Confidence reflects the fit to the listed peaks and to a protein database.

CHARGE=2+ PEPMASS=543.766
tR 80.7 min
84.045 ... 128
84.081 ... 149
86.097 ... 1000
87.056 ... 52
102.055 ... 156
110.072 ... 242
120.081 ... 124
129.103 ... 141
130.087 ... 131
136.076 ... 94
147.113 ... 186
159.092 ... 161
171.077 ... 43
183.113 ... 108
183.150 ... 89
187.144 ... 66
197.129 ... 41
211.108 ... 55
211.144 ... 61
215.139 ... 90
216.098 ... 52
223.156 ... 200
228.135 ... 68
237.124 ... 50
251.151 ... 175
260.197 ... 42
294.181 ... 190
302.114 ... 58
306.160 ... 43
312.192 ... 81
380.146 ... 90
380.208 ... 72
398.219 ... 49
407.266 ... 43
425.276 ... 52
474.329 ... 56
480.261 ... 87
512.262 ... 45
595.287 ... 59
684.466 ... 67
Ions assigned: 147.11 -> y1+ +K | 294.18 -> y2+ +F | 480.26 -> y3+ +W | 595.29 -> y4+ +D | 228.14 -> b2+ +IN | 129.10 -> y1-H2O+ | 130.09 -> y1-NH3+ | 211.11 -> b2-NH3+ | 216.10 -> int. NT | 302.11 -> int. DW | 380.15 -> int. TYD | 84.08 -> K-NH3 immonium | 86.10 -> L/I immonium | 87.06 -> N immonium | 120.08 -> F immonium | 136.08 -> Y immonium | 159.09 -> W immonium
Ranked matches:
  INTYDWFK - 99%
Elemental formula: C53H71N11O14
Explained intensity: 57%
Bonds covered: 5 of 7
Precursor neutral mass: 1085.517 Da
Likely co-fragmented peptide: HIFNSETDPITLIK (3+, m/z 543.29): 251.15 -> b2+ | 260.20 -> y2+ | 398.22 -> b3+ | 474.33 -> y4+ | 512.26 -> b4+ | 684.47 -> y6+

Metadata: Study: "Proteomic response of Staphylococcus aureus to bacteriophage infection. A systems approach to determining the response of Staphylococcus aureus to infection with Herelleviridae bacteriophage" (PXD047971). The material is from Staphylococcus aureus. Sample conditions: strain: SA191REV (sequence type 239); material: cells; medium: LB. The proteins were cleaved with trypsin. Acquired on Q Exactive HF.